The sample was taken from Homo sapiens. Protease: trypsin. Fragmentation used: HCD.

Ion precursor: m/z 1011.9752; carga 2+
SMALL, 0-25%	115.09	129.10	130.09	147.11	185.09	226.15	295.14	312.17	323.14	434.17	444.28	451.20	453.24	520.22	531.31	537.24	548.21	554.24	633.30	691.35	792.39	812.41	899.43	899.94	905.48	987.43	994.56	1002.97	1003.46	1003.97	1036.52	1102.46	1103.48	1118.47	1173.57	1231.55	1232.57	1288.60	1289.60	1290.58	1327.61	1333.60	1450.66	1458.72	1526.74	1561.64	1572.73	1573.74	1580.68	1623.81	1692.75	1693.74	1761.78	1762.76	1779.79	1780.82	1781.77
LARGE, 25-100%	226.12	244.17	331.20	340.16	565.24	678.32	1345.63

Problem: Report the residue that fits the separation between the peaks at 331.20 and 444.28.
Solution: Gap of 113.08 observed, consistent with residue mass 113.08 for leucine or isoleucine (L/I).

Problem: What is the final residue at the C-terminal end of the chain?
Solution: Lysine, written K.

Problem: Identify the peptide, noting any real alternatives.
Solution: [-17.0265]-QNPQNIGDHMLTC[+57.0215]SLSPK [0.99]

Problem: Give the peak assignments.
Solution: y1 = 147.11, y2 = 244.17, y3 = 331.20, y4 = 444.28, y5 = 531.31, y6 = 691.35, y7 = 792.39, y8 = 905.48, y9 = 1036.52, y10 = 1173.57, y11 = 1288.60, y12 = 1345.63, y13 = 1458.72, y14 = 1572.73, y16^2 = 899.43, b3 = 323.14, b4 = 451.20, b5 = 565.24, b6 = 678.32, b9 = 987.43, b10 = 1118.47, b11 = 1231.55, b15 = 1692.75, b16 = 1779.79, y1-H2O = 129.10, y1-NH3 = 130.09, y2-H2O = 226.15, y12-H2O = 1327.61, y16-NH3 = 1780.82, b4-NH3 = 434.17, b5-NH3 = 548.21, b14-H2O = 1561.64, b16-H2O = 1761.78, b16-NH3 = 1762.76, a3 = 295.14, a5 = 537.24, prec-H2O^2 = 1002.97, prec-NH3^2 = 1003.46, internal SP = 185.09, internal PQ = 226.12, internal NPQ = 340.16, internal PQNI = 453.24, y16^2 M+1 = 899.94, prec-NH3^2 M+1 = 1003.97, y11 M+1 = 1289.60, y14 M+1 = 1573.74

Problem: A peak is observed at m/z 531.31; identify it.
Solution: The m/z 531.31 peak is y5, meaning the last 5 residues (SLSPK), charge 1+.

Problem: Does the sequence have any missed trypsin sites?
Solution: Zero.

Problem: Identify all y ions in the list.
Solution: y1, y2, y3, y4, y5, y6, y7, y8, y9, y10, y11, y12, y13, y14 and y16.